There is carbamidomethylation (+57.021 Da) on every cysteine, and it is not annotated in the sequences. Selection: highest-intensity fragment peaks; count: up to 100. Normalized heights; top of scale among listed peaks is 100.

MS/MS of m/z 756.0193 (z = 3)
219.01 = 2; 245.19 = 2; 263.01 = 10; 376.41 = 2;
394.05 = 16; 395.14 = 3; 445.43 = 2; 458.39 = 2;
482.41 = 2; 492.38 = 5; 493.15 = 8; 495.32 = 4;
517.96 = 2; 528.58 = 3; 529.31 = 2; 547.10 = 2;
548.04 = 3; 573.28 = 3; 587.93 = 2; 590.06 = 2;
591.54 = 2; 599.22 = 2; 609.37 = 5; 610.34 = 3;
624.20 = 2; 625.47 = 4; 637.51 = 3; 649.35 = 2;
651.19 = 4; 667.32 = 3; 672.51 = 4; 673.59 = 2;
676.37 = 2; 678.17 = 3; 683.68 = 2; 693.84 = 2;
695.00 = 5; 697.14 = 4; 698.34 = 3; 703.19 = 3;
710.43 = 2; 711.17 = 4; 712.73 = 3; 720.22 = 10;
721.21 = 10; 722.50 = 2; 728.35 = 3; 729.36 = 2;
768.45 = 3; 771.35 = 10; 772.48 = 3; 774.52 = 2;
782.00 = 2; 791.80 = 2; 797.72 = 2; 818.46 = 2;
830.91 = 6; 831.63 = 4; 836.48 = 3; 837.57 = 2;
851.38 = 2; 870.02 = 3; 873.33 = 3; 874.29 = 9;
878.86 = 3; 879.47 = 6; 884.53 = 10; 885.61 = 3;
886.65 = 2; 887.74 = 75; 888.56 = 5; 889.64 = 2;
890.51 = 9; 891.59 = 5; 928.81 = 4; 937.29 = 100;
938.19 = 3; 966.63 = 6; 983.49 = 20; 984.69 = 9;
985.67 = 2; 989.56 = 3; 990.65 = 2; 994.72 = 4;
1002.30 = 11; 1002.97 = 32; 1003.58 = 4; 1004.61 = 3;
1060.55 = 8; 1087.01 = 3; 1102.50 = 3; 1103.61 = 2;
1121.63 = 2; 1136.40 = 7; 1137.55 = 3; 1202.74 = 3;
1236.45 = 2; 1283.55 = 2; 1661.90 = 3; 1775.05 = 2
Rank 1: SQEDLVVLVADNFDDIVMDE
Certainty: 90%
Theoretical neutral mass: 2265.0359 Da
Mass error: +0.1 ppm
Intensity explained: 52%
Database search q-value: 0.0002
Protein: Putative protein disulfide-isomerase C1F5.02 (SPAC1F5.02, Q10057)
Precursor neutral mass: 2265.036 Da
Assignments: y2 +DE 263.01, y3 +M 394.05, y4 +V 493.15, b5 573.28, b7 +VV 771.35, b8 +L 884.53, b9 +V 983.49, b15(2+) 830.91, b16(2+) +I 887.74, b17(2+) +V 937.29, b18(2+) +M 1002.97, y3 13C 395.14, b7 13C 772.48, b8 13C 885.61, b9 13C 984.69

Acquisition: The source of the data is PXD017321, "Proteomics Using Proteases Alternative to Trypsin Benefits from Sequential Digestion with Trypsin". Taxon: Schizosaccharomyces pombe OY26. Conditions of this sample: strain: oy26; material: whole cell lysate; extract: in-gel digest with GluC. Proteolytic enzyme: Glu-C. Instrument: LTQ Orbitrap Elite, CID. Fragment tolerance: 0.5 m/z.